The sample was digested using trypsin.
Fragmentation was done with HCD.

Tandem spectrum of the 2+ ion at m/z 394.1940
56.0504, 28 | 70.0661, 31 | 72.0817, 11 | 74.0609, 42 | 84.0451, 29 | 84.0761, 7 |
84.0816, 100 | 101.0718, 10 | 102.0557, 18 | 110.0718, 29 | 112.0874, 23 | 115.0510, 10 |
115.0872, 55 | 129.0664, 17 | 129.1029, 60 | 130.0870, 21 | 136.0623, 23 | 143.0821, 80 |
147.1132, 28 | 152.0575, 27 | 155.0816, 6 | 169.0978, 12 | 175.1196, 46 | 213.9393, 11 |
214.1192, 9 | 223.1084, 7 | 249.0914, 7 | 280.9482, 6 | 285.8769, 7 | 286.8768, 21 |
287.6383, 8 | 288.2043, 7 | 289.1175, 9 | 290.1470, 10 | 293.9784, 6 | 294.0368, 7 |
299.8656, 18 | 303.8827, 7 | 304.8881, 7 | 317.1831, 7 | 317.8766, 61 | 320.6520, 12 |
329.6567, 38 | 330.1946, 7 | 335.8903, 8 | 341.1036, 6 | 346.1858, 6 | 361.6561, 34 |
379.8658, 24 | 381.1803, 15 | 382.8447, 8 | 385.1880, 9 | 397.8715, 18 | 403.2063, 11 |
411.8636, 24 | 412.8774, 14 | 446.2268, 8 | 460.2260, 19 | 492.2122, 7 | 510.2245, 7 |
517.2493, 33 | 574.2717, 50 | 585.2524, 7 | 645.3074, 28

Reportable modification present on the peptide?
None to report.

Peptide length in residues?
Number of residues: 11.

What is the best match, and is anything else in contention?
AAAGGGGGGGR, probability 99%

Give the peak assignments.
112.0874 is immonium R-NH3 | 115.0872 is a2 | 143.0821 is b2 | 175.1196 is y1 | 214.1192 is b3 | 287.6383 is y8++ | 346.1858 is y4 | 385.1880 is b6 | 403.2063 is y5 | 460.2260 is y6 | 517.2493 is y7 | 574.2717 is y8 | 645.3074 is y9

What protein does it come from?
Heterogeneous nuclear ribonucleoprotein L (HNRNPL, P14866), residues 36 to 46.